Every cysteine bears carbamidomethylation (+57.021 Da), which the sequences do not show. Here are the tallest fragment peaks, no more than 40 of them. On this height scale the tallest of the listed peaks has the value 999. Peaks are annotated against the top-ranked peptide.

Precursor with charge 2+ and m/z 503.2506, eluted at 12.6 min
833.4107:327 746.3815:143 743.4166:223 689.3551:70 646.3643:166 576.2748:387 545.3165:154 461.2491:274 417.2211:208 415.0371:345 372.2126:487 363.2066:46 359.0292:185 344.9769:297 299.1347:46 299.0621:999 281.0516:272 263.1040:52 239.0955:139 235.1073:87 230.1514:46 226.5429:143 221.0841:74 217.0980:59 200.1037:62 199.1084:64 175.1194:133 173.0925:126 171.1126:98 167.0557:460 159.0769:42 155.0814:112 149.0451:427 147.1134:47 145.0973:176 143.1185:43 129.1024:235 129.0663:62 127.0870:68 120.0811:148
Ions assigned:
145.0973	a2
155.0814	b2-18
173.0925	b2
175.1194	y1
299.1347	b4-18
461.2491	y5
576.2748	y6
689.3551	y7
746.3815	y8
833.4107	y9
Top hit: ATSGIN(deam)GAGTR
Est. probability: 99%
Runners-up: none close
Modifications: deamidation on N6 | Molecular formula: C39H68N14O17 | Monoisotopic mass: 1004.4887 Da | Mass error: -2.0 ppm | Share of listed intensity explained: 24% | Bond coverage: 6 of 10 | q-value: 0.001 | Observed mass: 1004.487 Da | Residues whose order the peaks leave open: A1-T2, G7-T10

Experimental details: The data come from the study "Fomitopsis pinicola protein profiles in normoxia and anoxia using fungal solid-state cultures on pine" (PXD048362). The biological source of the sample is Fomitopsis pinicola. Proteins were digested with trypsin. Source instrument: Orbitrap Exploris 480.